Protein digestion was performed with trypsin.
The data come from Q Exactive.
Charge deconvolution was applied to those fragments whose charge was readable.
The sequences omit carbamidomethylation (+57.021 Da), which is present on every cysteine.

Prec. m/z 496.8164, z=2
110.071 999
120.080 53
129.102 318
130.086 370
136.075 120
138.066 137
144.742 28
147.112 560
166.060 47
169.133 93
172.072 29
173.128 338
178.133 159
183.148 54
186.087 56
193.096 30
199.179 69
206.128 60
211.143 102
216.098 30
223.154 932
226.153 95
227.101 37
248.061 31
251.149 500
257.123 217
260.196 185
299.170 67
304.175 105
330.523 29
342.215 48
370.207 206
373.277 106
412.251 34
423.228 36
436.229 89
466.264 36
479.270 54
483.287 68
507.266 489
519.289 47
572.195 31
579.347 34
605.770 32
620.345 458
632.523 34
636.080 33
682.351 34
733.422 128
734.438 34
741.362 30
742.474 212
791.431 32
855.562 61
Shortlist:
* HIANAILIK (firm)
Elemental formula: C46H81N13O11 | Monoisotopic mass: 991.6179 Da | Mass error: +0.4 ppm | Share of listed intensity explained: 73% | Backbone bonds with an ion: 7 of 8 | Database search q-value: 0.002 | Order taken from the database: A3-N4
Fragment assignments:
110.071 → imm. H
129.102 → y(1)-H2O+
130.086 → y(1)-NH3+
147.112 → y(1)+
186.087 → internal AN
223.154 → a(2)+
251.149 → b(2)+
257.123 → internal ANA
260.196 → y(2)+
299.170 → internal IAN
304.175 → b(3)-H2O+
370.207 → internal IANA
373.277 → y(3)+
412.251 → internal NAIL
436.229 → b(4)+
479.270 → a(5)+
507.266 → b(5)+
620.345 → b(6)+
742.474 → y(7)+
855.562 → y(8)+